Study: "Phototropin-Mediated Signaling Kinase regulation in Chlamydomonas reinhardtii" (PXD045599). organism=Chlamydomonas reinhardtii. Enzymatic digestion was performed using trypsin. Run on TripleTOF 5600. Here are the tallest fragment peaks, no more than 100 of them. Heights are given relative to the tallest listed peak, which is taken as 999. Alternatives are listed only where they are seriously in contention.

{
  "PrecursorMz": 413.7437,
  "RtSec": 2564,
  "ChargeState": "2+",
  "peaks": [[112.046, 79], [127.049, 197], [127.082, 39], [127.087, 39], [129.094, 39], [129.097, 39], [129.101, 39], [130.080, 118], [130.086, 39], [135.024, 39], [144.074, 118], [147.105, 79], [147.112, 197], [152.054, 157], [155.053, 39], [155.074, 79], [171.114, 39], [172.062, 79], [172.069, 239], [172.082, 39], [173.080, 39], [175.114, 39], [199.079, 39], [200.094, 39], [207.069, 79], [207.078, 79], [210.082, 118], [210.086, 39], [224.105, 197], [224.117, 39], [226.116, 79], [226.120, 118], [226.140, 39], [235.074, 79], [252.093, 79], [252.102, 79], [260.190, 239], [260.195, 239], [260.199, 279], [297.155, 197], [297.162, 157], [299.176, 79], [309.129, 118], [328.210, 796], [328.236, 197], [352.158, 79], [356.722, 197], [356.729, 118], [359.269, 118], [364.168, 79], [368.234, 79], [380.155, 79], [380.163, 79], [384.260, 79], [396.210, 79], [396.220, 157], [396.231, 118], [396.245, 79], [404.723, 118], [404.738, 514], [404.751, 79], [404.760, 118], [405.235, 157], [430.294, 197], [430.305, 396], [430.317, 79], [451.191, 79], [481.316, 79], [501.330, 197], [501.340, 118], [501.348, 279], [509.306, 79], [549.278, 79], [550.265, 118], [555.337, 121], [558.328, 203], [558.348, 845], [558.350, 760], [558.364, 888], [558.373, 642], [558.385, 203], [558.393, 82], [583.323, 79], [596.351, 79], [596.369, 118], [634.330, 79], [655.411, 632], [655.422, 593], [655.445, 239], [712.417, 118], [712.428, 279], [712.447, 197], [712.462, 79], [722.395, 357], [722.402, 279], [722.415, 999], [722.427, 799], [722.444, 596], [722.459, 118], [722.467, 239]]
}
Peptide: NGPGAAVLK
Posterior probability: 0.99
Mods: none; Calculated monoisotopic mass: 825.4709 Da; Precursor error: +2.4 ppm; Explained intensity: 30%; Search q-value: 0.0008; Organism: Chlamydomonas reinhardtii; Neutral mass: 825.473 Da
Interpreted peaks: 129.101: y1-H2O; 130.086: y1-NH3; 147.112: y1; 172.069: b2; 226.120: internal PGA; 252.102: b3-NH3; 260.195: y2; 297.155: internal PGAA; 328.210: y7++; 356.722: y8++; 359.269: y3; 380.155: b5-NH3; 404.738: prec-H2O++; 405.235: prec-NH3++; 430.305: y4; 451.191: b6-NH3; 501.340: y5; 509.306: internal PGAAVL; 549.278: b7-H2O; 550.265: b7-NH3; 558.364: y6; 655.411: y7; 712.428: y8